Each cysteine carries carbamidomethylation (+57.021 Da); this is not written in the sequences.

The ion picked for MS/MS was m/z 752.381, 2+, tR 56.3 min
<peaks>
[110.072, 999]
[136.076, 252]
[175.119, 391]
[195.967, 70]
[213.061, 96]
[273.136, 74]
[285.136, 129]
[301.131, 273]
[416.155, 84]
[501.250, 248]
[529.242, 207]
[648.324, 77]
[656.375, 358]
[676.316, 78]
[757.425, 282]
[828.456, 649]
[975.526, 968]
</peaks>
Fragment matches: y1 175.119, y6 656.375, y7 757.425, y8 828.456, y9 975.526, b4 529.242, b5 676.316, a4 501.250, internal YH-CO 273.136, internal HF 285.136, internal YH 301.131, internal DYH 416.155, immonium H 110.072, immonium Y 136.076
Best candidate: IDYHFATPALAER 90%
Matched intensity: 95%; Cleavages seen: 5 of 12; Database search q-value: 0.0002

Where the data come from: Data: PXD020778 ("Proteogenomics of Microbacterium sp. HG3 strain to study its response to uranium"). In terms of species, the sample is from Microbacterium sp. Proteins were proteolysed with trypsin. Instrument | Q Exactive HF.